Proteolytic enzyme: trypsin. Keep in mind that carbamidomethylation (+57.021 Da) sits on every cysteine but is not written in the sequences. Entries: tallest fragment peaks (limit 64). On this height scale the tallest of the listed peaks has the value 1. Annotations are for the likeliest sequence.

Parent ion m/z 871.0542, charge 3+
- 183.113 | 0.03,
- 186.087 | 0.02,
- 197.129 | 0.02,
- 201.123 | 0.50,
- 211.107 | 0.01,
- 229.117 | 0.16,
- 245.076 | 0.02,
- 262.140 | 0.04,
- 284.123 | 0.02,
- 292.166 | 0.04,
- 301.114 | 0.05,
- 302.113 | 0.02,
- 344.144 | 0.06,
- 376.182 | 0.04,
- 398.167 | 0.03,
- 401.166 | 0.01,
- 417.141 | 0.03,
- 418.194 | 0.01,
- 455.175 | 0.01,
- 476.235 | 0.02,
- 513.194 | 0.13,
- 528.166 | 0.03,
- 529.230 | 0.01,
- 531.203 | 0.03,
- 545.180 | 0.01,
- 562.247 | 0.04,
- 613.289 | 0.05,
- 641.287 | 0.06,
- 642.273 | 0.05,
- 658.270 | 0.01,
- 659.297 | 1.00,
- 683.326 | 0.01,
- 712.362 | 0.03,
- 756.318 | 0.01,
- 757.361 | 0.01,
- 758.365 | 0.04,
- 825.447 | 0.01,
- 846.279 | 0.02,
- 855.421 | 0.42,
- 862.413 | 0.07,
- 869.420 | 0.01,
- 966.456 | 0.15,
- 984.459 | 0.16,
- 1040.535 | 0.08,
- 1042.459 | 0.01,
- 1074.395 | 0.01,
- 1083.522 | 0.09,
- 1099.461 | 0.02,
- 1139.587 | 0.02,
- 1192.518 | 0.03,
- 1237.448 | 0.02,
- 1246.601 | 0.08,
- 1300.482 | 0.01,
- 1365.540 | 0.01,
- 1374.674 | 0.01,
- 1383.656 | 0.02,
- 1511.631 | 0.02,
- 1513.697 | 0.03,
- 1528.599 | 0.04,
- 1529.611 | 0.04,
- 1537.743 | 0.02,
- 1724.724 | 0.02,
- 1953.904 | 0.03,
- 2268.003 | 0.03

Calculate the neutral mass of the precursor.
2610.141 Da, where the mass equals 3 times (m/z − 1.00728).

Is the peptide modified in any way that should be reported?
Negative.

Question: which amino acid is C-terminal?
K, lysine.

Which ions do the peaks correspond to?
y2 +DK (262.140) | y3 +N (376.182) | y5 +GE (562.247) | y6 +P (659.297) | y7 +V (758.365) | y8 +P (855.421) | y9 +E (984.459) | y10 +V (1083.522) | y11 +Y (1246.601) | y12 +K (1374.674) | y13 +Y (1537.743) | y16 +DWD (1953.904) | y19 +GQE (2268.003) | b2 +DL (229.117) | b3 +D (344.144) | b4 +G (401.166) | b5 +Q (529.230) | b6 +E (658.270) | b9 +DWD (1074.395) | b10 +Y (1237.448) | b11 +K (1365.540) | b12 +Y (1528.599) | y6-H2O (641.287) | y6-NH3 (642.273) | y9-H2O (966.456) | b2-H2O (211.107) | a2 (201.123) | internal-GQ (186.087) | internal-PV (197.129) | internal-ED (245.076) | internal-PGE (284.123) | internal-YK (292.166) | internal-DGQ (301.114) | internal-DW (302.113) | internal-PGEN (398.167) | internal-DWD (417.141) | internal-PGEND (513.194) | b12 M+1 (1529.611)

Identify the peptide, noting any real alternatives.
DLDGQEDWDYKYVEPVPGENDK - secure

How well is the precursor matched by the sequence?
Error in ppm: +0.4 (calculated m/z 871.0539).

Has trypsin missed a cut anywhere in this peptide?
1: after K11.

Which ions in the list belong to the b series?
b2, b3, b4, b5, b6, b9, b10, b11 and b12.

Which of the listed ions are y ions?
y2, y3, y5, y6, y7, y8, y9, y10, y11, y12, y13, y16 and y19.